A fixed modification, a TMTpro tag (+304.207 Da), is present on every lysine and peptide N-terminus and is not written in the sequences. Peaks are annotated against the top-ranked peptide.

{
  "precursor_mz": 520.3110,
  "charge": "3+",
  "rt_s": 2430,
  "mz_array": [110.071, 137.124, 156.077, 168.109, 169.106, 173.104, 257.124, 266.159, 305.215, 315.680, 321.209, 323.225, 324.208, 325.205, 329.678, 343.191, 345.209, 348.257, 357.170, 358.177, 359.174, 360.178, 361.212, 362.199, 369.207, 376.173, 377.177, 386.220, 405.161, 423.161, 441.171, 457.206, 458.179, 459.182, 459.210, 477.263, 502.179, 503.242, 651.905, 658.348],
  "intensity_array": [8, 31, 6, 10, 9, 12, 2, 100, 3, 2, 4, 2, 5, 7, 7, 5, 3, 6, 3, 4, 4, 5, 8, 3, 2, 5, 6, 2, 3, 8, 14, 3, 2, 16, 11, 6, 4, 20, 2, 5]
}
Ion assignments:
* 305.22 = whole tag
* 329.68 = y6++
* 348.26 = a1
* 386.22 = y7++
* 658.35 = y6
Proposed sequence: AAEIVLSALPDR
Confidence: low
Other contenders: none in contention
Precursor neutral mass: 1557.911 Da

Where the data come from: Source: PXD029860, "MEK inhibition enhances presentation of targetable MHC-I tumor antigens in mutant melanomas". Sample organism: Homo sapiens. Conditions of this sample: strain: SK-MEL-5; material: melanoma cells. Peptides were generated by digestion with trypsin. Peptides were fragmented with HCD and the spectra were recorded on Orbitrap Exploris 480.